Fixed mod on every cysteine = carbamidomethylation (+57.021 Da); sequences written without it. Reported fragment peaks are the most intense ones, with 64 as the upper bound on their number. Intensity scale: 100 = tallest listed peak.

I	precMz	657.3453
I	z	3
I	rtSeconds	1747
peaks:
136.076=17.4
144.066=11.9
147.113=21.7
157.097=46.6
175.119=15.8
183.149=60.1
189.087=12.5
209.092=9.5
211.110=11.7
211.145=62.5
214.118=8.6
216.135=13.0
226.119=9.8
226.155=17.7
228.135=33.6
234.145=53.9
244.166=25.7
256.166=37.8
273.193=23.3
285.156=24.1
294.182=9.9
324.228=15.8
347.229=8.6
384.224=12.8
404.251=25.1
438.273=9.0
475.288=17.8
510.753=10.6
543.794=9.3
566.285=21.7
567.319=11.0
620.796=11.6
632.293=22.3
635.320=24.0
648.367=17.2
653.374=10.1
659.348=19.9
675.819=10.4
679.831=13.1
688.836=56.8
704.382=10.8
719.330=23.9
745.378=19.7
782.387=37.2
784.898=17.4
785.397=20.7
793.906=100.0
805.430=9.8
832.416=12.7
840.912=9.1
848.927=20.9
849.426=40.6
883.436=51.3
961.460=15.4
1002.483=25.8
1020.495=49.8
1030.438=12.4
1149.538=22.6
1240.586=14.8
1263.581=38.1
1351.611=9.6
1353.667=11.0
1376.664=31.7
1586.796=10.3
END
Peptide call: VGVQPILNEHTFCAGLSK (very strong, 99%)
Chemical formula: C87H140N24O26S
Mass error: +2.5 ppm
Explained intensity: 75%
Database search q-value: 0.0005
Precursor neutral mass: 1969.014 Da
Termini: one end was not made by the enzyme
Stretches of unproven order: V1-G2
Peak identities: y1 147.113, b2 157.097, int. PI-28 183.149, int. PI 211.145, y2-18 216.135, int. QP 226.119, int. VQ 228.135, y2 234.145, b3 256.166, int. GVQ 285.156, int. PIL 324.228, y3 347.229, b4 384.224, y4 404.251, int. VQPI 438.273, y5 475.288, y9^2+ 510.753, int. PILNE 567.319, y11^2+ 632.293, y6 635.320, b12-18^2+ 659.348, y12-18^2+ 679.831, y12^2+ 688.836, y13^2+ 745.378, y7 782.387, y14-18^2+ 784.898, y14-17^2+ 785.397, y14^2+ 793.906, y15-18^2+ 848.927, y15-17^2+ 849.426, y8 883.436, y9-18 1002.483, y9 1020.495, y10 1149.538, y11 1263.581, y12 1376.664, y14 1586.796

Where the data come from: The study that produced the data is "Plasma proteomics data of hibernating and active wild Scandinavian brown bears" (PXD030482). Sampled organism(s): Ursus arctos arctos. Recorded for this sample: material: blood plasma (EDTA); extract: 50K MWCO filter permeate. The peptides come from proteins digested with trypsin. Fragmentation was carried out by HCD, with Q Exactive HF as the instrument.